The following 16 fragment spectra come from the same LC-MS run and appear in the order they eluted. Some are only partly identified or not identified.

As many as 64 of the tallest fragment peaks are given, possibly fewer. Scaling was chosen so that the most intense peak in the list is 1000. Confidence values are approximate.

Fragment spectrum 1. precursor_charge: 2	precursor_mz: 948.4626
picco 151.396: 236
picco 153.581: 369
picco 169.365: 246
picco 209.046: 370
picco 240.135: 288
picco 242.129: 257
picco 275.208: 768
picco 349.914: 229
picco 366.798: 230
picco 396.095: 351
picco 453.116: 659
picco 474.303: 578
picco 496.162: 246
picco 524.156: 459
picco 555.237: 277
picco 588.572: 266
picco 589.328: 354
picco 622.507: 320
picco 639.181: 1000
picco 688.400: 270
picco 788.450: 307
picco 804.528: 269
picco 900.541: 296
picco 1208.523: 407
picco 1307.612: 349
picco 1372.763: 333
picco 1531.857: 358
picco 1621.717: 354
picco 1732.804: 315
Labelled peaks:
- 275.21: y2
- 396.10: b3
- 453.12: b4
- 474.30: y4
- 496.16: a5
- 524.16: b5
- 555.24: b10²⁺
- 589.33: y5
- 639.18: b6
- 688.40: y6
- 900.54: y8
- 1208.52: b11
- 1307.61: b12
- 1372.76: y12
- 1621.72: b15
- 1732.80: b16-NH3
Leading candidate: C[Pyro-carbamidomethyl]HDGADKTQIVVDAQKK
ID confidence: 0.70

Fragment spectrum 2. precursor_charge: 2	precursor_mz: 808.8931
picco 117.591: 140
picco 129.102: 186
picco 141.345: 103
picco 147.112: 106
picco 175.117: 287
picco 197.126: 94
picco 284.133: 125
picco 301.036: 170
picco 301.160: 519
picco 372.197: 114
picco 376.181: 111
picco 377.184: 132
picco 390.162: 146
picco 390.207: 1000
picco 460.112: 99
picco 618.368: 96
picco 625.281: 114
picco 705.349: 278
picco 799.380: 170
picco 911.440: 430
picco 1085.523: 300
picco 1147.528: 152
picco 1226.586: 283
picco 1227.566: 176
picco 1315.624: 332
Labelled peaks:
- 175.12: y1
- 197.13: internal PV
- 284.13: b3-NH3
- 301.16: b3
- 372.20: y3-H2O
- 390.21: y3
- 705.35: y6
- 799.38: p-H2O²⁺
- 911.44: b9
- 1147.53: y10
- 1226.59: b12
- 1315.62: y12
Leading candidate: GSRPAPVMDVTDQSR picked at isotope +1
ID confidence: 0.90

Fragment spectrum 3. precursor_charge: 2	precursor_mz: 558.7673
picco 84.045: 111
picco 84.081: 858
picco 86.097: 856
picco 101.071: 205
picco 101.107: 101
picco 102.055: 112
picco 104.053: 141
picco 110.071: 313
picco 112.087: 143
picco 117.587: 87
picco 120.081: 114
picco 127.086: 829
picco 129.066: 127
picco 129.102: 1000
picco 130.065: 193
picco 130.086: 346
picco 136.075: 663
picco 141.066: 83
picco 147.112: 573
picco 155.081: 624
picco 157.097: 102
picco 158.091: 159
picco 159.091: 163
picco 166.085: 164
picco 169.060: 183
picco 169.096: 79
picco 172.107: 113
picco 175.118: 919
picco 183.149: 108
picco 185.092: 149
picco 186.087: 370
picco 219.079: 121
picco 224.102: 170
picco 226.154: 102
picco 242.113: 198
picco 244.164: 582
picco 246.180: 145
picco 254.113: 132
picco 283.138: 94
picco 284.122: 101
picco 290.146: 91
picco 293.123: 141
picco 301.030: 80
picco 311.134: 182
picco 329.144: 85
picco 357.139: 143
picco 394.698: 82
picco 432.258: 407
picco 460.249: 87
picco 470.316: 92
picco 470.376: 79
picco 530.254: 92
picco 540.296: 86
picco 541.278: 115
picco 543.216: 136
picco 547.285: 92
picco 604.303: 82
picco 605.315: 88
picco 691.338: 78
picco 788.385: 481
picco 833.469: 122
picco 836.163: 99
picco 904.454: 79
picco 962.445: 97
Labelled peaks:
- 84.08: immonium K-NH3
- 101.11: immonium K
- 127.09: a2
- 129.10: y1-H2O
- 130.09: y1-NH3
- 147.11: y1
- 155.08: b2
- 159.09: immonium W
- 224.10: b3-H2O
- 242.11: b3
- 246.18: y2
- 311.13: b4-H2O
- 329.14: b4
- 357.14: internal PSGN[Deamidated]
- 394.70: y7²⁺
- 432.26: y3
- 530.25: y10²⁺
- 543.22: internal PSGN[Deamidated]W
- 547.29: y4
- 604.30: y5
- 691.34: y6
- 788.39: y7
- 962.45: y9
Leading candidate: GPSSPSGN[Deamidated]WVK
ID confidence: 0.99
Error: -4.2 ppm

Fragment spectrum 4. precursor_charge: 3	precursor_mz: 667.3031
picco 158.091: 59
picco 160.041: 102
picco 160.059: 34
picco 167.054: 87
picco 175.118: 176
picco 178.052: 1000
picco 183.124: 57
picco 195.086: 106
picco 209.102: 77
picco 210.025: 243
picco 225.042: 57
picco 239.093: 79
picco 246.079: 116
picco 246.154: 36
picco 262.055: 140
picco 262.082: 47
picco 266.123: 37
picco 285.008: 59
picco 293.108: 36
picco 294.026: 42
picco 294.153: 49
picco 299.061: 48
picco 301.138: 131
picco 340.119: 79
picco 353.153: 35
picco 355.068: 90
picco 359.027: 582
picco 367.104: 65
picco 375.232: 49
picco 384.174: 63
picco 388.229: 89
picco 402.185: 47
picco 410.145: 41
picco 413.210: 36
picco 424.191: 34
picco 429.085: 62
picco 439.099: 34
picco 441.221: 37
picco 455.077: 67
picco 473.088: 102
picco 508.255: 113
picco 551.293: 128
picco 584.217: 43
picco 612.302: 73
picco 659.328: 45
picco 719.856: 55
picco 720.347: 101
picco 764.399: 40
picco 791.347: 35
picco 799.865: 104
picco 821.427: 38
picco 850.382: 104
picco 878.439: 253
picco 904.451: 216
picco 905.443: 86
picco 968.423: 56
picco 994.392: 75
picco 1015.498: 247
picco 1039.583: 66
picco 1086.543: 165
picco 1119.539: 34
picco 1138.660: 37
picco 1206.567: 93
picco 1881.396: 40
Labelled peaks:
- 158.09: y1-NH3
- 175.12: y1
- 246.15: y2
- 266.12: internal AHG
- 353.15: internal SQH
- 388.23: y4
- 424.19: internal SQHA
- 508.26: y10²⁺
- 551.29: y5
- 612.30: y12²⁺
- 719.86: y14²⁺
- 764.40: y7
- 791.35: y15-NH3²⁺
- 799.87: y15²⁺
- 821.43: y8
- 850.38: y16²⁺
- 878.44: y9
- 1015.50: y10
- 1086.54: y11
- 1206.57: y12-NH3
Leading candidate: ADLTC[Carbamidomethyl]SQHAHGGNVYAAAR picked at isotope +1
ID confidence: 0.85

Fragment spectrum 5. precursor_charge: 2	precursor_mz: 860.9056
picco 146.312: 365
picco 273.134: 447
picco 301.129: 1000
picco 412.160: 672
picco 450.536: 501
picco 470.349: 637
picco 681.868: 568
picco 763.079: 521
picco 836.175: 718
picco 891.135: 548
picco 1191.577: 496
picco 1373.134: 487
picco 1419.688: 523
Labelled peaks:
- 273.13: a2
- 301.13: b2
- 412.16: b3-H2O
- 1191.58: y10
- 1419.69: y12
Leading candidate: HYEVTVSSFETHQR picked at isotope +1
ID confidence: 0.60

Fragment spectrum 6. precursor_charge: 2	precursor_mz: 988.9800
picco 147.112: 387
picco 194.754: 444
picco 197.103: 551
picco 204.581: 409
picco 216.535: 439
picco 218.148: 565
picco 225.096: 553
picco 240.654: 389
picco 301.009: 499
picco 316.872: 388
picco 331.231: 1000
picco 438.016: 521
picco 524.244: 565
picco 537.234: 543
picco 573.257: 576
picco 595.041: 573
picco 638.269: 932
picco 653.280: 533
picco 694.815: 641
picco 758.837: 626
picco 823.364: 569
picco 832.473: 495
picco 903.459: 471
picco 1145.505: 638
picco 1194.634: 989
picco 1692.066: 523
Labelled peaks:
- 147.11: y1
- 197.10: internal SH-CO
- 218.15: y2
- 225.10: internal SH
- 331.23: y3
- 524.24: b5
- 537.23: b10²⁺
- 638.27: b12²⁺
- 653.28: b6
- 694.82: b13²⁺
- 758.84: b15²⁺
- 823.36: b16²⁺
- 832.47: y8
- 1194.63: y12
Leading candidate: AVSHEEEGPHAMLGAELAK picked at isotope +1
ID confidence: 0.99

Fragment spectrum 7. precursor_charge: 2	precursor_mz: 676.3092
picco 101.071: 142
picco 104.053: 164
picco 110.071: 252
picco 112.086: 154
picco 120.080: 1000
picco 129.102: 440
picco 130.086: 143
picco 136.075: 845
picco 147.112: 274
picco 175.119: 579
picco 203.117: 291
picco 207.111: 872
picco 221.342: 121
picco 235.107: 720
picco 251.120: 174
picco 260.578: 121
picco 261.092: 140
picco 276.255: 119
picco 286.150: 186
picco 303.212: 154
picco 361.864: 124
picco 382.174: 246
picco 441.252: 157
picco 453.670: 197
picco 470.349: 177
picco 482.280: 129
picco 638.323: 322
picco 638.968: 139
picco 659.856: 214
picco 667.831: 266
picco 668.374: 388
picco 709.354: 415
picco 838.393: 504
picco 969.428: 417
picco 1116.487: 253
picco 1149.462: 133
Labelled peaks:
- 104.05: immonium M
- 112.09: immonium R-NH3
- 120.08: immonium F
- 129.10: y1-H2O
- 130.09: y1-NH3
- 136.08: immonium Y
- 147.11: y1
- 207.11: a2
- 235.11: b2
- 303.21: y2
- 382.17: b3
- 638.32: y5
- 709.35: y6
- 838.39: y7
Leading candidate: AYFMEAGYDRK picked at isotope +1
ID confidence: 0.99

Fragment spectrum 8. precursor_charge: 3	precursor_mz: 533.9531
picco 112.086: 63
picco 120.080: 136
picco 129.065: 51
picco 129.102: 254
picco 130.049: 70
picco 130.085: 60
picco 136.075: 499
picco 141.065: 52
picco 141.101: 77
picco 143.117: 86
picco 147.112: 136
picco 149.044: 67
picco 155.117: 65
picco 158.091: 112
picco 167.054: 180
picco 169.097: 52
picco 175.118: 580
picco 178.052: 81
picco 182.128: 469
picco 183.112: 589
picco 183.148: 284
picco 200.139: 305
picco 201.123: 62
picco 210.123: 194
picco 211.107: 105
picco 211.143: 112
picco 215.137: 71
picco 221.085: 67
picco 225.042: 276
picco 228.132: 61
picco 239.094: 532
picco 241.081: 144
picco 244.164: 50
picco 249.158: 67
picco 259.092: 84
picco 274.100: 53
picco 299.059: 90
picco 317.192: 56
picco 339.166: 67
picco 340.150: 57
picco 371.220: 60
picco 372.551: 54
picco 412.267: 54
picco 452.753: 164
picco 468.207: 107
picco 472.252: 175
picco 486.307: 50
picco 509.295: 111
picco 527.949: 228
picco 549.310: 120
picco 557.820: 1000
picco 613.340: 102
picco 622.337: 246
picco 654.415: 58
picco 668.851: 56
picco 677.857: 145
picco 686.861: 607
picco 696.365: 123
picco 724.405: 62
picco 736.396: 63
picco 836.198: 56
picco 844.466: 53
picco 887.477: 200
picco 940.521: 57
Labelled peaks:
- 112.09: immonium R-NH3
- 136.08: immonium Y
- 141.10: internal PA-CO
- 158.09: y1-NH3
- 169.10: internal PA
- 175.12: y1
- 183.15: internal PI-CO
- 200.14: a2
- 210.12: b2-H2O
- 211.11: b2-NH3
- 211.14: internal PI
- 228.13: b2
- 241.08: internal EE-H2O
- 259.09: internal EE
- 339.17: b3-H2O
- 340.15: b3-NH3
- 371.22: y6²⁺
- 452.75: y7²⁺
- 468.21: b4-H2O
- 472.25: y4
- 509.30: y8²⁺
- 527.95: p-H2O³⁺
- 549.31: y9-NH3²⁺
- 557.82: y9²⁺
- 622.34: y10²⁺
- 677.86: y11-H2O²⁺
- 686.86: y11²⁺
- 724.41: y6-NH3
- 736.40: y12²⁺
- 887.48: y7-NH3
Leading candidate: QVEEPIYIRPAER
ID confidence: 0.99
Error: -2.6 ppm | Cleavage: one end was not made by the enzyme

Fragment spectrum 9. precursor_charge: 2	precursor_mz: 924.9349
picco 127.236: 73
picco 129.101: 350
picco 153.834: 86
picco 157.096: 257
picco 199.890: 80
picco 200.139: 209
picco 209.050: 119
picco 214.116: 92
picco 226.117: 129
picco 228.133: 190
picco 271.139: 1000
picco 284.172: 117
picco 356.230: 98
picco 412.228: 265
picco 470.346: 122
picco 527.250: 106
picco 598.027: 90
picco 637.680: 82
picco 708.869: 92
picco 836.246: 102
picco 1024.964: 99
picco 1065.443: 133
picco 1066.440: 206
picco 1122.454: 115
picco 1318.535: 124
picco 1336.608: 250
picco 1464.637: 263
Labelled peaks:
- 129.10: a2
- 157.10: b2
- 200.14: internal NI-CO
- 214.12: internal VN
- 228.13: internal NI
- 271.14: b3
- 284.17: y2
- 412.23: y4
- 527.25: y5
- 1065.44: y9
- 1066.44: y9+i
- 1336.61: y12
- 1464.64: y14
Leading candidate: GVNIGAGTITC[Carbamidomethyl]NYDGAHK picked at isotope +1
ID confidence: 0.90

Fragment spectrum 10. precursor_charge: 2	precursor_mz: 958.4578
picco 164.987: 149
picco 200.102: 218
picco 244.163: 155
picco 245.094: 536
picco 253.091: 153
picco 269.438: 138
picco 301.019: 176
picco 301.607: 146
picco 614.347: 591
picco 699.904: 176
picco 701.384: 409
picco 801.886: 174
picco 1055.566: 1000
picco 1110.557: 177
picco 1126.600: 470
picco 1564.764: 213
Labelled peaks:
- 200.10: b2
- 245.09: internal PM[Oxidation]
- 614.35: y5
- 701.38: y6
- 1055.57: y10
- 1126.60: y11
Leading candidate: AQDPM[Oxidation]TEAPSAVSPEQLK picked at isotope +1
ID confidence: 0.90

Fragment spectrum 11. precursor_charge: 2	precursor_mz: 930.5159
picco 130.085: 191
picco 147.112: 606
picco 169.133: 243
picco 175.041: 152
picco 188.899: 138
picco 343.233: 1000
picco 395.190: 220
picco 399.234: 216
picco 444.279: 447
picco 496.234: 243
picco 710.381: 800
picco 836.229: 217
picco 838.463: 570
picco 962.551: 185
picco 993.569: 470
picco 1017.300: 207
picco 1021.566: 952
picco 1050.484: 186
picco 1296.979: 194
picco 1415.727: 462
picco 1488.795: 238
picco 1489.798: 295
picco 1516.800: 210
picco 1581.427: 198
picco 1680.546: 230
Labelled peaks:
- 130.09: y1-NH3
- 147.11: y1
- 343.23: y3
- 395.19: internal PPAE
- 399.23: b3
- 444.28: y4
- 710.38: b6
- 838.46: y8
- 993.57: a9
- 1021.57: b9
- 1488.80: a14
- 1489.80: a14+i
- 1516.80: b14
Leading candidate: LERPVDTPLPPAETPVK picked at isotope +1
ID confidence: 0.90

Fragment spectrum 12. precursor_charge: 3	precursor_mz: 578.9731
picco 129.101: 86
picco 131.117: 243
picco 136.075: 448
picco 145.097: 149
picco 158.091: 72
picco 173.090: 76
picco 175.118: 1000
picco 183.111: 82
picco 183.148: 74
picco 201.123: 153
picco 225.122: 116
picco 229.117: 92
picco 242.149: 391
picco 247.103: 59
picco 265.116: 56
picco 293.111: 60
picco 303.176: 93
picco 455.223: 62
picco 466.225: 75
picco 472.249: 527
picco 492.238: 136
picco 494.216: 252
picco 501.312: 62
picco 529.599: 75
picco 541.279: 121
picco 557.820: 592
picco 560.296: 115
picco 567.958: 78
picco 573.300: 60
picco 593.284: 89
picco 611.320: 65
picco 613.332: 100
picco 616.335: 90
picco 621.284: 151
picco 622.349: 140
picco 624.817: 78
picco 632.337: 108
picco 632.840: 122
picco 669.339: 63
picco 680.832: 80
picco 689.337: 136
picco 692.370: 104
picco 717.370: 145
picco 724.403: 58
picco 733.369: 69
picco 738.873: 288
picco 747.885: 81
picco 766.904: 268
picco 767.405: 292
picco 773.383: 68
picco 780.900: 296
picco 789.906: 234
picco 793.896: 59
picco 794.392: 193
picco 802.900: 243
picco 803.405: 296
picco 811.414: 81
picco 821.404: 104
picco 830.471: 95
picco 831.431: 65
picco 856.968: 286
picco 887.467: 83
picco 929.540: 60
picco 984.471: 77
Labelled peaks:
- 136.08: immonium Y
- 158.09: y1-NH3
- 175.12: y1
- 225.12: b2-NH3
- 242.15: b2
- 455.22: y4-NH3
- 472.25: y4
- 492.24: b4
- 541.28: y13³⁺
- 557.82: y9²⁺
- 573.30: p-NH3³⁺
- 593.28: a5
- 611.32: y5-NH3
- 613.33: y10-H2O²⁺
- 621.28: b5
- 632.34: b10²⁺
- 632.84: b10²⁺+i
- 689.34: y11-NH3²⁺
- 724.40: y6-NH3
- 738.87: y12-NH3²⁺
- 780.90: b13²⁺
- 802.90: y13-NH3²⁺
- 803.41: y13-NH3²⁺+i
- 811.41: y13²⁺
- 887.47: y7-NH3
Leading candidate: IQVEEPIYIRPAER with a sodium ion in place of a proton (+21.982 Da); the site is not settled
ID confidence: 0.90

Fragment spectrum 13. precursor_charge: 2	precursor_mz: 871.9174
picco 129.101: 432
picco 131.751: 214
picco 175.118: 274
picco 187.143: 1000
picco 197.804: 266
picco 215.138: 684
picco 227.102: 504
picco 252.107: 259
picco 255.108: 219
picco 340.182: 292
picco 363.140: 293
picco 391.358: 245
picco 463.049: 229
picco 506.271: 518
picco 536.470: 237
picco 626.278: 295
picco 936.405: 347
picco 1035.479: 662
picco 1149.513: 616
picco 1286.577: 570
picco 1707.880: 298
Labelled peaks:
- 175.12: y1
- 187.14: a2
- 215.14: b2
- 252.11: internal HN
- 506.27: y3
- 936.41: y7
- 1035.48: y8
- 1149.51: y9
- 1286.58: y10
Leading candidate: TLLEHNVEEGDIW[Dioxidation]R
ID confidence: 0.85
Error: -3.9 ppm

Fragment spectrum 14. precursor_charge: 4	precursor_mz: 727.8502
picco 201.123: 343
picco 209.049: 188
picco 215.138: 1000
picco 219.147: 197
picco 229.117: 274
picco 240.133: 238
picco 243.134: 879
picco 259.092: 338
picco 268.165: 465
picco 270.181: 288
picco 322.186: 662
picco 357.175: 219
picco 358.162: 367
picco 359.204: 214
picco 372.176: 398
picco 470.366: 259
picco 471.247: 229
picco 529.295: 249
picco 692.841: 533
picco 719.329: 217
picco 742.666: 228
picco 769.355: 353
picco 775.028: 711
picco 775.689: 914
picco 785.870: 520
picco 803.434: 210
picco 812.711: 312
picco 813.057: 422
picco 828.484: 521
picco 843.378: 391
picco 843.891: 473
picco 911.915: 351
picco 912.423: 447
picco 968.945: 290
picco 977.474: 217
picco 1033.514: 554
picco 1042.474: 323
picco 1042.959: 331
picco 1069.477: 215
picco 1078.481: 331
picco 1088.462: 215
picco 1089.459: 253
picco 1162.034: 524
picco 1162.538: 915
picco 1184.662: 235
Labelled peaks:
- 215.14: a2
- 240.13: internal PAA
- 243.13: b2
- 268.17: internal PVA
- 358.16: internal EEV
- 372.18: b3
- 471.25: b4
- 692.84: y13²⁺
- 742.67: y21³⁺
- 775.03: y22³⁺
- 785.87: y15²⁺
- 812.71: y23³⁺
- 843.38: y16²⁺
- 911.92: y17²⁺
- 912.42: y17²⁺+i
- 968.95: y18²⁺
- 1042.47: y19²⁺
- 1069.48: y20-NH3²⁺
- 1162.03: y22²⁺
- 1162.54: y22²⁺+i
Leading candidate: IEEVLPAAFNHDADSDRPEPVAASAER picked at isotope +2
ID confidence: 0.80
Lower-ranked matches: IEEVLPAAFN[Deamidated]HDADSDRPEPVAASAER picked at isotope +1 (prob. 0.05)
Either deamidation, or the instrument picked a heavier isotope.

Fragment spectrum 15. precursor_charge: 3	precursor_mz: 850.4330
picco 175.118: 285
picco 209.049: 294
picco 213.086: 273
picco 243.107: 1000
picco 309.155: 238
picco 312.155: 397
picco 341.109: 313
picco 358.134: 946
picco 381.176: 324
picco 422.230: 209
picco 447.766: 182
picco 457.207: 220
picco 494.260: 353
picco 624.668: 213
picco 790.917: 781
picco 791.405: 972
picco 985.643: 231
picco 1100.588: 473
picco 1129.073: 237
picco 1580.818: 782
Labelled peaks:
- 175.12: y1
- 213.09: internal PD
- 243.11: b2
- 309.16: internal PPN
- 312.16: internal DVP
- 341.11: b3-NH3
- 358.13: b3
- 790.92: y14²⁺
- 1100.59: y9
- 1580.82: y14
Leading candidate: NQDVPDVSIPPNTAPLSEEELKR picked at isotope +1
ID confidence: 0.90

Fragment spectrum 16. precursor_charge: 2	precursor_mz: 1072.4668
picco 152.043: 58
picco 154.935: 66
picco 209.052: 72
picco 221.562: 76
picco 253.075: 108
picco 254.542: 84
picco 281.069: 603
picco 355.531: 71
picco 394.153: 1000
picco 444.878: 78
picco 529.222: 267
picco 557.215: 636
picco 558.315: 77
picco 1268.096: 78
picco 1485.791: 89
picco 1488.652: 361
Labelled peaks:
- 253.08: a2
- 281.07: b2
- 394.15: b3
- 529.22: a4
- 557.22: b4
- 1488.65: y14
Leading candidate: C[Pyro-carbamidomethyl]HLYVPDADASQMDVNPTK
ID confidence: 0.40

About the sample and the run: Sample origin: Nitrospira moscoviensis. Recorded for this sample: run type: fraction series; strain: M-1; genome: NZ_CP011801.1; material: cells; medium: NOB mineral salts medium with nitrite; setting: membrane bioreactor, steady state; extract: soluble protein fraction, high pH reversed-phase fractionated; fraction: high pH fraction 3. Digestion enzyme: trypsin. The spectra were recorded on Q Exactive.